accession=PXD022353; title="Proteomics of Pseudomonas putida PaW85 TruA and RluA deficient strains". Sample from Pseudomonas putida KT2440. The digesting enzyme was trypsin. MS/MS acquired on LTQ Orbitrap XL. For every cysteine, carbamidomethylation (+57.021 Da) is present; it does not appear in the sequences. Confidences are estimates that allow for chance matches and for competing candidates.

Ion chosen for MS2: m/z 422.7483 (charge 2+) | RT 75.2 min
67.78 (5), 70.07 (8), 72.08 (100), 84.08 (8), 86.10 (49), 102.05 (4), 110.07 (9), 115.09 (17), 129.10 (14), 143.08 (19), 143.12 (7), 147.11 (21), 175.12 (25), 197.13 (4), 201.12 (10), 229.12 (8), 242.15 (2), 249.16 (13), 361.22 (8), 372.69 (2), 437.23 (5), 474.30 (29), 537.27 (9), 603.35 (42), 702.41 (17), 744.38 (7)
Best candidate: AAVEISVR, high
PTMs: none
Elemental formula: C36H65N11O12
Share of listed intensity explained: 75%
Species: Pseudomonas putida
Observed mass: 843.482 Da
Residues whose order the peaks leave open: S6-V7
Annotation:
67.78 5 unknown
70.07 8 unknown
72.08 100 immonium V
84.08 8 unknown
86.10 49 immonium L/I
102.05 4 immonium E
110.07 9 unknown
115.09 17 a2
129.10 14 unknown
143.08 19 b2
143.12 7 unknown
147.11 21 unknown
175.12 25 y1
197.13 4 unknown
201.12 10 int(IS)
229.12 8 int(VE)
242.15 2 b3
249.16 13 unknown
361.22 8 y3
372.69 2 unknown
437.23 5 unknown
474.30 29 y4
537.27 9 unknown
603.35 42 y5
702.41 17 y6
744.38 7 unknown